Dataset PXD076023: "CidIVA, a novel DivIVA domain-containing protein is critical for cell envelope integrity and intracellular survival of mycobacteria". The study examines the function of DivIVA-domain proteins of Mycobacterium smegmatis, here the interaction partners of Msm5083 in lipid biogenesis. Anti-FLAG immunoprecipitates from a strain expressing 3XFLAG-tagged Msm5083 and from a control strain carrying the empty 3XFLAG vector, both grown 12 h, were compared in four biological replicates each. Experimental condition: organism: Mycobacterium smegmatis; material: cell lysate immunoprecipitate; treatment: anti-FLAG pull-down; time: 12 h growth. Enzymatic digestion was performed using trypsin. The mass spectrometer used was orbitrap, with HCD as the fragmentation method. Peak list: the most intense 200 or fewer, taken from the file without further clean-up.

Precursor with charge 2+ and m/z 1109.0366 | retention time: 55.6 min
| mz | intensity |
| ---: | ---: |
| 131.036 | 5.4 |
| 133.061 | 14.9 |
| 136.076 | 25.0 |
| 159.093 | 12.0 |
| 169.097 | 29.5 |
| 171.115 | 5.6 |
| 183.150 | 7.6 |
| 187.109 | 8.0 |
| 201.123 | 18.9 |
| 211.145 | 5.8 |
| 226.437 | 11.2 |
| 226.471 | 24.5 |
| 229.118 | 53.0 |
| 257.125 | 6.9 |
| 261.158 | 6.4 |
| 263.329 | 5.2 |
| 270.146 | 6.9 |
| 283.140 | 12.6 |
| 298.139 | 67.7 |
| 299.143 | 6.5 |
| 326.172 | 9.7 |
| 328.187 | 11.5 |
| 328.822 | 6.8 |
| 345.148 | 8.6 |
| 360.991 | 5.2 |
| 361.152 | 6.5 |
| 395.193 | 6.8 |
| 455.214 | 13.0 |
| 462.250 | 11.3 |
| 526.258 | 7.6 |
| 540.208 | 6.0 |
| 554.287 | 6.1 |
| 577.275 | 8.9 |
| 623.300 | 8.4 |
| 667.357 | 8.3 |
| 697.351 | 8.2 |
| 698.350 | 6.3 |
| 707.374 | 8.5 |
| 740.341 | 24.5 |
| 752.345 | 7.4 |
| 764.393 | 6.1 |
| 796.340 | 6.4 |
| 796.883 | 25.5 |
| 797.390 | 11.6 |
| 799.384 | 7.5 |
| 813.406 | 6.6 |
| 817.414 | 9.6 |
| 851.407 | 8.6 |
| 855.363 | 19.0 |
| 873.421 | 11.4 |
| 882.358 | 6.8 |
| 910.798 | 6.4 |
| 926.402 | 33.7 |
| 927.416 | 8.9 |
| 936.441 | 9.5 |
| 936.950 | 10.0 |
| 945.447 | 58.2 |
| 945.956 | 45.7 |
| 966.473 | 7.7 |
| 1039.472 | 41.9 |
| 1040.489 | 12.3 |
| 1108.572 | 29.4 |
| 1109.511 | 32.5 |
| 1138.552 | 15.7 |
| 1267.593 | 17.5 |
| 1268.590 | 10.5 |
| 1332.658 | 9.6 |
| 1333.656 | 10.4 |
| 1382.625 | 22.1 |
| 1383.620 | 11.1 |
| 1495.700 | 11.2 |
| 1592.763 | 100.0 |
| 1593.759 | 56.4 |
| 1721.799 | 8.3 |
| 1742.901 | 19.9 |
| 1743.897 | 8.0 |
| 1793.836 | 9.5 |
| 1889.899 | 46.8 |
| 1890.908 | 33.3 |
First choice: DLVPAEPLDEVLADYDTWR
Confidence: very high
PTMs: none | Chemical formula: C100H149N23O34 | Calculated monoisotopic mass: 2216.0637 Da | Matched intensity: 69% | Neutral mass: 2216.059 Da
Identified fragments:
462.250	y3
577.275	y4
740.341	y5
855.363	y6
926.402	y7
1039.472	y8
1138.552	y9
1267.593	y10
1382.625	y11
1495.700	y12
1592.763	y13
796.883	y13²⁺
1721.799	y14
1889.899	y16
945.447	y16²⁺
229.118	b2
328.187	b3
936.441	y16-H2O²⁺
201.123	a2
169.097	int(PA)
183.150	int(PL-CO)
211.145	int(PL)
298.139	int(PAE)
326.172	int(PLD)
395.193	int(PAEP)
455.214	int(EPLD)
623.300	int(PAEPLD)
136.076	immonium Y
159.093	immonium W
299.143	int(PAE) M+1
797.390	y13²⁺ M+1
936.950	y16-H2O²⁺ M+1
945.956	y16²⁺ M+1
1268.590	y10 M+1
1383.620	y11 M+1
1593.759	y13 M+1
1890.908	y16 M+1